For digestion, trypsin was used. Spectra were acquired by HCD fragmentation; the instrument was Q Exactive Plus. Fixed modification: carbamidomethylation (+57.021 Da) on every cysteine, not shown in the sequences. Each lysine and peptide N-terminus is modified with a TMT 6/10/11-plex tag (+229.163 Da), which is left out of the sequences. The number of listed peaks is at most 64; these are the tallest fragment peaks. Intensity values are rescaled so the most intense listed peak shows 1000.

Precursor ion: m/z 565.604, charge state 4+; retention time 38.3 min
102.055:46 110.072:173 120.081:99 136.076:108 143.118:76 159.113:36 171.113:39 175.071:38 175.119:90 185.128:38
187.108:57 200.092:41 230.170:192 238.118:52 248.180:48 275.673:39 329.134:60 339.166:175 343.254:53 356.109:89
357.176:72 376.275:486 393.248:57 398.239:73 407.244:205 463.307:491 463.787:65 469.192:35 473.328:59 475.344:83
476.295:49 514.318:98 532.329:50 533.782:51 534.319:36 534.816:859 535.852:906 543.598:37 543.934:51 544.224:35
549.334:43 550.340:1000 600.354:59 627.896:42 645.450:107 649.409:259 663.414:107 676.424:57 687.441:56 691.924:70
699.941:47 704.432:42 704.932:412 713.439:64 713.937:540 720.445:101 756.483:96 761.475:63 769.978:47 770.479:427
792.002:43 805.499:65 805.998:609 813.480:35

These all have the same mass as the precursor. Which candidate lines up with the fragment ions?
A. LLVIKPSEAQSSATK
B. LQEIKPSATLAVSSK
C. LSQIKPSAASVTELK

LQEIKPSATLAVSSK (B). Series b and y, matched ions: 2 for A, 15 for B and 2 for C.

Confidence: 99%
Assignments: 550.340 -> y(3), 535.852 -> b(5)²⁺, 805.998 -> b(11)²⁺, 713.937 -> b(9)²⁺, 463.307 -> y(2), 376.275 -> y(1), 770.479 -> b(10)²⁺, 704.932 -> b(9)-H2O²⁺, 649.409 -> y(4), 230.170 -> cleaved tag, 663.414 -> b(8)²⁺, 720.445 -> y(5), 143.118 -> int AV-CO, 357.176 -> int PSAT, 713.439 -> b(4), 761.475 -> b(10)-H2O²⁺, 600.354 -> b(3), 187.108 -> int VS, 343.254 -> b(1), 532.329 -> y(3)-H2O, 102.055 -> immonium E, 627.896 -> b(7)²⁺, 171.113 -> int AV, 275.673 -> y(3)²⁺, 175.071 -> int SS, 185.128 -> int LA, 159.113 -> int VS-CO